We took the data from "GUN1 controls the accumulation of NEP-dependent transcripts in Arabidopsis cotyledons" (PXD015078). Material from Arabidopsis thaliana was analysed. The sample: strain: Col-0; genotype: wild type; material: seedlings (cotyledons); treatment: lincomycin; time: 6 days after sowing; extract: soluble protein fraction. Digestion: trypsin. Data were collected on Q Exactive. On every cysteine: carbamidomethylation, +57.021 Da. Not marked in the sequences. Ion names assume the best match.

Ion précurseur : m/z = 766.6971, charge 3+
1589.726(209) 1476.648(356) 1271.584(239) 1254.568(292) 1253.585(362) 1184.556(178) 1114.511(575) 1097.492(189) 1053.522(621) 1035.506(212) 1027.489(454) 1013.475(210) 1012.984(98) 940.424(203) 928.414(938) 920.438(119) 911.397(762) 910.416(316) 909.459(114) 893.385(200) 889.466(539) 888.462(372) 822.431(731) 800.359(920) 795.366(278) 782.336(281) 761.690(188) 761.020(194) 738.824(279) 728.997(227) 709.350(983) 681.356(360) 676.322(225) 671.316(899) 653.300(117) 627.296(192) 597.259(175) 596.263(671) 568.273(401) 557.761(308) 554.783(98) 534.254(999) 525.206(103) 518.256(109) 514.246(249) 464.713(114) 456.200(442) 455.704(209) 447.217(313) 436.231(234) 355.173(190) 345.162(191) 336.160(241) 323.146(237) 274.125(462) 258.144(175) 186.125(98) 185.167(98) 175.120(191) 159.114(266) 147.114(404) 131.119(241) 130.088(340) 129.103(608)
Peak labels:
147.114 → y1
447.217 → y4
534.254 → y5
671.316 → y6
336.160 → y6^2+
800.359 → y7
928.414 → y8
464.713 → y8^2+
1027.489 → y9
514.246 → y9^2+
1114.511 → y10
557.761 → y10^2+
1476.648 → y14
738.824 → y14^2+
1589.726 → y15
795.366 → y15^2+
920.438 → y17^2+
1012.984 → y19^2+
728.997 → y20^3+
274.125 → b2
345.162 → b3
596.263 → b5
709.350 → b6
355.173 → b6^2+
822.431 → b7
909.459 → b8
1053.522 → b10
1184.556 → b11
1271.584 → b12
129.103 → y1-H2O
130.088 → y1-NH3
258.144 → y2-H2O
653.300 → y6-H2O
782.336 → y7-H2O
910.416 → y8-H2O
911.397 → y8-NH3
455.704 → y8-H2O^2+
456.200 → y8-NH3^2+
1097.492 → y10-NH3
1035.506 → b10-H2O
518.256 → b10-H2O^2+
1253.585 → b12-H2O
1254.568 → b12-NH3
627.296 → b12-H2O^2+
681.356 → a6
761.020 → precursor-NH3^3+
323.146 → int. ANH
436.231 → int. ANHL
Best hit: ICANHLISSGMSVQEHSGNEK
Posterior probability: 99%
Molecular formula: C93H152N30O34S2 | Monoisotopic mass: 2297.0529 Da | Precursor mass error: +7.2 ppm | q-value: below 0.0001 | Observed mass: 2297.069 Da | Order not shown by the fragments: S9-G10, G18-E20